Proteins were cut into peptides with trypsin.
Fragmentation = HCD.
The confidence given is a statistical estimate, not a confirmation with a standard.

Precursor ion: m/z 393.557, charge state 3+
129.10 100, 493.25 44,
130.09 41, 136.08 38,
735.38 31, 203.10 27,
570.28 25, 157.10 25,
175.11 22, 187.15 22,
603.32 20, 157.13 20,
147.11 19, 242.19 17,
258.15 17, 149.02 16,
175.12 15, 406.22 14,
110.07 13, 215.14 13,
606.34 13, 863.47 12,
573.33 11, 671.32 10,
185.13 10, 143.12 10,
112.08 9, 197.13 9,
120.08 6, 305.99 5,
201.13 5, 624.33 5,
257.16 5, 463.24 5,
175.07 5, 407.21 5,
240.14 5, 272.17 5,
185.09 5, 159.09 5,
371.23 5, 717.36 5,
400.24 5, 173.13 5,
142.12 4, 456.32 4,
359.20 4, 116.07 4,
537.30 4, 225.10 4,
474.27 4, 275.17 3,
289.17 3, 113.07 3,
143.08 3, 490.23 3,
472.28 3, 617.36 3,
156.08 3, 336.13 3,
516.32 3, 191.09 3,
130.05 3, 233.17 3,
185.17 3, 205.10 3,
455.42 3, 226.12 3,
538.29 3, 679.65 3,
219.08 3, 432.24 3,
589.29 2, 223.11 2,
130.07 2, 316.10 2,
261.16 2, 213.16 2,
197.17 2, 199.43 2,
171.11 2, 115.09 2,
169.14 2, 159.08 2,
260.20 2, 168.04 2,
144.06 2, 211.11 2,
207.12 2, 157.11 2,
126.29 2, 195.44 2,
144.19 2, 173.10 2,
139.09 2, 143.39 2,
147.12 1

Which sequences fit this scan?
TTIKEISMQK (near certain)

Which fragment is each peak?
* 147.11 = y1
* 275.17 = y2
* 406.22 = y3
* 493.25 = y4
* 606.34 = y5
* 735.38 = y6
* 863.47 = y7
* 432.24 = y7(2+)
* 203.10 = b2
* 573.33 = b5
* 129.10 = y1-H2O
* 130.09 = y1-NH3
* 257.16 = y2-H2O
* 258.15 = y2-NH3
* 185.09 = b2-H2O
* 175.11 = a2
* 371.23 = IKE internal
* 472.28 = TIKE internal

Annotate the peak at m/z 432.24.
Ion y7(2+) is the peak at m/z 432.24: the last 7 residues (KEISMQK), charge 2+.

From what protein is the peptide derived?
Desmoplakin (DSP, P15924), residues 1219 to 1228.

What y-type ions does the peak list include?
y1, y2, y3, y4, y5, y6 and y7.